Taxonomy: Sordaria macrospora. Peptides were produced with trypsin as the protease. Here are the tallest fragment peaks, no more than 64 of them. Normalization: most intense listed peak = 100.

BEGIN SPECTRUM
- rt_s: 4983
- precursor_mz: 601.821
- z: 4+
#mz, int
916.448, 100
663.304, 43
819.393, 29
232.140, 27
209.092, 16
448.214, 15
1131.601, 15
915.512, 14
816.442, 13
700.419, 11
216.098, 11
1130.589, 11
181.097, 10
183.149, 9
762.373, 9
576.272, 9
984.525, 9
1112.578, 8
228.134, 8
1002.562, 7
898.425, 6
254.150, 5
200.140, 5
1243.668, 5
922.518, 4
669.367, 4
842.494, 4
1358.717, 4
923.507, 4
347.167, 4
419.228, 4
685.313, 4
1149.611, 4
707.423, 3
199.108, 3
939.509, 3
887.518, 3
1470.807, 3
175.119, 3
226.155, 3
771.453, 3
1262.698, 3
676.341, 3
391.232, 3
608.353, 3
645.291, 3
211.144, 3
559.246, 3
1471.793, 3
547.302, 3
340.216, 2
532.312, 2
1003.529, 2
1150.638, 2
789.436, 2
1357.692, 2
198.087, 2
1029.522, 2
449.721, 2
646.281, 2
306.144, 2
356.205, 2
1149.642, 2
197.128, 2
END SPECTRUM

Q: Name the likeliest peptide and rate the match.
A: EPPIIHFVSQINLPGVSQTDGR
Conf.: 99%
Lower-ranked matches: nothing close

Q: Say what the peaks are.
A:
| m/z | ion |
|---|---|
| 175.119 | y1 |
| 232.140 | y2 |
| 347.167 | y3 |
| 448.214 | y4 |
| 576.272 | y5 |
| 663.304 | y6 |
| 762.373 | y7 |
| 819.393 | y8 |
| 916.448 | y9 |
| 1029.522 | y10 |
| 984.525 | y18^2+ |
| 216.098 | y4-17^2+ |
| 559.246 | y5-17 |
| 645.291 | y6-18 |
| 646.281 | y6-17 |
| 449.721 | y9-18^2+ |
| 209.092 | b2-18 |
| 306.144 | b3-18 |
| 419.228 | b4-18 |
| 532.312 | b5-18 |
| 669.367 | b6-18 |
| 816.442 | b7-18 |
| 915.512 | b8-18 |
| 1130.589 | b10-18 |
| 1358.717 | b12-17 |
| 1470.807 | b13-18 |
| 1471.793 | b13-17 |
| 199.108 | a2 |
| 183.149 | PI-28 internal |
| 200.140 | IN-28 internal |
| 211.144 | PI internal |
| 228.134 | IN internal |
| 254.150 | PGV internal |
| 608.353 | PIIHF internal |
| 707.423 | PIIHFV internal |
| 1131.601 | b10-18 M+1 |

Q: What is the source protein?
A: UBC core domain-containing protein (SMACR_03355, A0A8S8ZEU0), residues 151 to 172.

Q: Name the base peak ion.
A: The annotation at m/z 916.448 is y9, which stands for the last 9 residues (PGVSQTDGR), charge 1+.

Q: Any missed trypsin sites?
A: None were missed.